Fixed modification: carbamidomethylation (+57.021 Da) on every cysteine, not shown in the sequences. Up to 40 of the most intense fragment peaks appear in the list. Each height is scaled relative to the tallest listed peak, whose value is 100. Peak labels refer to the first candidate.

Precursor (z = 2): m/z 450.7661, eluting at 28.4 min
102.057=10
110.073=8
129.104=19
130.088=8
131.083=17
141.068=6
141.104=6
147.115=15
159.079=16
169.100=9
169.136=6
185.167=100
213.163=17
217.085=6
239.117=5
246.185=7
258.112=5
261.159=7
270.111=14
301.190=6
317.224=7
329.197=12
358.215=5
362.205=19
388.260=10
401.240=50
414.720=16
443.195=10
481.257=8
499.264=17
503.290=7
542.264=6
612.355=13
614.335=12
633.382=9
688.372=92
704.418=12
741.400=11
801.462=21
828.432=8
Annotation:
147.12	y1
246.19	y2
317.22	y3
388.26	y4
503.29	y5
688.37	y7
801.46	y8
213.16	b2
129.10	y1-H2O
130.09	y1-NH3
185.17	a2
258.11	int. DAA
Best candidate: VIGQDAAVK
Posterior probability: 99%
Modifications: none | Elemental formula: C39H69N11O13 | Precursor error: +11.1 ppm | Intensity explained: 49% | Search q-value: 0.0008 | Order taken from the database: G3-Q4

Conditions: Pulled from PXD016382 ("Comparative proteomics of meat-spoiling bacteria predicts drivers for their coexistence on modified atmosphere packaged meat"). Conditions of this sample: material: bacterial cells; medium: meat simulation medium; time: exponential growth phase. Digestion protease: trypsin. For these measurements the instrument was Q Exactive HF-X and fragmentation was done by HCD.